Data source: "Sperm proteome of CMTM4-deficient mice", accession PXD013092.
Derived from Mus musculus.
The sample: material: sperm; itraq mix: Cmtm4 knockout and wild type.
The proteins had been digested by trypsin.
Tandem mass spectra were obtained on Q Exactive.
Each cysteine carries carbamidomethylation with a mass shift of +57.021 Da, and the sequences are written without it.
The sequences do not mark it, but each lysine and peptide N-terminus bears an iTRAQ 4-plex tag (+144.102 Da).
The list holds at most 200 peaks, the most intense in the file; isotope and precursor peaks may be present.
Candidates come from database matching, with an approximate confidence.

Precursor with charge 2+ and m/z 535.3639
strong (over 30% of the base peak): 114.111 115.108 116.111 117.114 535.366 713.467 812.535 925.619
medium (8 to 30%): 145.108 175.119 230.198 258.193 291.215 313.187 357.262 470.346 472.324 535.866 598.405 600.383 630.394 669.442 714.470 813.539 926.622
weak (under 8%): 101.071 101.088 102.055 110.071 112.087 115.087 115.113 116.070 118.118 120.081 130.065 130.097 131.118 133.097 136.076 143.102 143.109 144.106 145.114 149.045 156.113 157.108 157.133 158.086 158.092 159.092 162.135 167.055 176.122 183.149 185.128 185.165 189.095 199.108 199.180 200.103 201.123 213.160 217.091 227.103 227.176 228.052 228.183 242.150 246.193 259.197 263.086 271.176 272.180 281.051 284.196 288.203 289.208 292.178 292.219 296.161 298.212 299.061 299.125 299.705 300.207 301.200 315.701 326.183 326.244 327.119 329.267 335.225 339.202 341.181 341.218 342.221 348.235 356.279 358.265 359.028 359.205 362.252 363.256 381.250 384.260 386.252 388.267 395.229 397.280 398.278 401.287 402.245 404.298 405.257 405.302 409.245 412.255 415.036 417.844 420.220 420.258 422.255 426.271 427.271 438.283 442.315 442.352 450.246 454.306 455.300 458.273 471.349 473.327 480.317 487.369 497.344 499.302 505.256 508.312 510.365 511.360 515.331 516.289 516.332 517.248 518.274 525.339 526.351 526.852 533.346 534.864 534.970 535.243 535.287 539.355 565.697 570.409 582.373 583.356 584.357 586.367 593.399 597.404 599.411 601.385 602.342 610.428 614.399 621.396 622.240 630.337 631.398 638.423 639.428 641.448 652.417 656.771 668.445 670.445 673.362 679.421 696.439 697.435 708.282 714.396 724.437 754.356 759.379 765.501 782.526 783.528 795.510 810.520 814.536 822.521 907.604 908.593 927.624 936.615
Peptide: LVLQALLR - almost certain, 99%
Modifications: only the fixed ones
Molecular formula: C47[13C]3H92N13[15N]O11
Calculated monoisotopic mass: 1068.7141 Da
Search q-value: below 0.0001
Species: Mus musculus
Observed mass: 1068.713 Da
Fragment annotation:
* 101.071 = immonium Q
* 112.087 = immonium R-NH3
* 114.111 = reporter ion
* 115.108 = reporter ion
* 115.113 = reporter ion
* 116.111 = reporter ion
* 117.114 = reporter ion
* 118.118 = reporter ion isotope
* 145.108 = whole tag
* 157.108 = y1-H2O
* 157.133 = AL-CO internal
* 158.092 = y1-NH3
* 175.119 = y1
* 176.122 = y1 isotope
* 185.128 = AL internal
* 185.165 = VL-CO internal
* 199.180 = LL-CO internal
* 200.103 = QA internal
* 213.160 = VL internal
* 227.176 = LL internal
* 230.198 = a1
* 242.150 = LQ internal
* 258.193 = b1
* 259.197 = b1 isotope
* 271.176 = y2-NH3
* 272.180 = y2-NH3 isotope
* 288.203 = y2
* 289.208 = y2 isotope
* 292.178 = y5-NH3++
* 298.212 = ALL internal
* 313.187 = LQA internal
* 329.267 = a2
* 341.218 = VLQ internal
* 342.221 = VLQ internal isotope
* 357.262 = b2
* 358.265 = b2 isotope
* 384.260 = y3-NH3
* 401.287 = y3
* 412.255 = VLQA internal
* 426.271 = LQAL internal
* 427.271 = LQAL internal isotope
* 442.352 = a3
* 455.300 = y4-NH3
* 470.346 = b3
* 471.349 = b3 isotope
* 472.324 = y4
* 473.327 = y4 isotope
* 526.852 = prec-NH3++
* 535.366 = prec++
* 535.866 = prec++ isotope
* 570.409 = a4
* 583.356 = y5-NH3
* 584.357 = y5-NH3 isotope
* 598.405 = b4
* 599.411 = b4 isotope
* 600.383 = y5
* 601.385 = y5 isotope
* 641.448 = a5
* 652.417 = b5-NH3
* 669.442 = b5
* 670.445 = b5 isotope
* 696.439 = y6-NH3
* 713.467 = y6
* 714.470 = y6 isotope
* 765.501 = b6-NH3
* 782.526 = b6
* 783.528 = b6 isotope
* 795.510 = y7-NH3
* 812.535 = y7
* 813.539 = y7 isotope
* 814.536 = y7 2nd isotope